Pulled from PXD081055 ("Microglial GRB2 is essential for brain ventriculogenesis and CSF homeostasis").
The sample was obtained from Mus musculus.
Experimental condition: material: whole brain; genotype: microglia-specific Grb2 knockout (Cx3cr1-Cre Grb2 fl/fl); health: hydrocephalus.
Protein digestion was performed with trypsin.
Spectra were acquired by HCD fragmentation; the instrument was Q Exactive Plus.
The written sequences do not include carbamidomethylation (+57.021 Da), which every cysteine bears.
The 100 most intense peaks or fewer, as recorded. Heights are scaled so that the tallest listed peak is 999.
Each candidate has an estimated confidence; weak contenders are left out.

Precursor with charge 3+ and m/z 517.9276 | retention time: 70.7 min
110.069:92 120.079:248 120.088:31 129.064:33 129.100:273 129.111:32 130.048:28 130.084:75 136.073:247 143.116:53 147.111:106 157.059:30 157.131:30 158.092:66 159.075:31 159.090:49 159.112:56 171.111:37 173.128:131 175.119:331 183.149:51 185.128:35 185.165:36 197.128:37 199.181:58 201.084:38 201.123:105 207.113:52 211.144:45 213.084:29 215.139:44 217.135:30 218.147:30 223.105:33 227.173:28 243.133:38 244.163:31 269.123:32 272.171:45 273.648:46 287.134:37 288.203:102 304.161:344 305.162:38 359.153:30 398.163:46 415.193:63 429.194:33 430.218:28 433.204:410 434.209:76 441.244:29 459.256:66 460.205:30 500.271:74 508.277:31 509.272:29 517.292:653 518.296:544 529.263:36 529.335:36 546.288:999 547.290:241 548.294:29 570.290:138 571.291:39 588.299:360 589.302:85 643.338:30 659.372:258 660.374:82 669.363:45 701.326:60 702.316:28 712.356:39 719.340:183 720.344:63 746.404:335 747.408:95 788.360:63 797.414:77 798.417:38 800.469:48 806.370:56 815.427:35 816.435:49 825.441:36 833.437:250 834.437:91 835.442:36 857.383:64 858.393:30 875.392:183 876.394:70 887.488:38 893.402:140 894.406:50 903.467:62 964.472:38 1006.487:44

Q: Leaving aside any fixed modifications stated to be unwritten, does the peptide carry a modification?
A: None.

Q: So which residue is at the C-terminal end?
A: Residue: arginine (R).

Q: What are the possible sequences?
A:
  KTGTAEMSSILEER (prob. 0.99)

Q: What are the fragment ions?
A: 546.288 y4; 433.204 y3; 588.299 b6; 304.161 y2; 746.404 y6; 175.119 y1; 659.372 y5; 833.437 y7; 547.290 y4 13C; 875.392 b9-H2O; 719.340 b7; 893.402 b9; 570.290 b6-H2O; 173.128 internal-SI-CO; 201.123 internal-SI; 747.408 y6 13C; 834.437 y7 13C; 589.302 b6 13C; 660.374 y5 13C; 434.209 y3 13C; 876.394 b9-H2O 13C; 158.092 y1-NH3; 459.256 b5; 788.360 b8-H2O; 415.193 y3-H2O; 720.344 b7 13C; 701.326 b7-H2O; 806.370 b8; 894.406 b9 13C; 273.648 y4++; 1006.487 b10; 215.139 internal-LE-CO; 571.291 b6-H2O 13C; 305.162 y2 13C; 964.472 y8; 243.133 internal-LE; 287.134 y2-NH3; 835.442 y7 13C2; 529.263 y4-NH3; 815.427 y7-H2O; 159.075 internal-TG; 359.153 internal-GTAE; 441.244 b5-H2O; 548.294 y4 13C2; 702.316 b7-NH3

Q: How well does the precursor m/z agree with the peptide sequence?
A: The calculated m/z comes out at 517.9276, for an error of 0.0 ppm.

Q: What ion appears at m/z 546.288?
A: Identity of m/z 546.288: y4 - the last 4 residues (LEER), charge 1+.

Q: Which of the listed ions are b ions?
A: b5, b6, b7, b8, b9 and b10.

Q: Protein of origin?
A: ATP synthase F(1) complex subunit alpha, mitochondrial (Atp5f1a, Q03265), residues 45 to 58.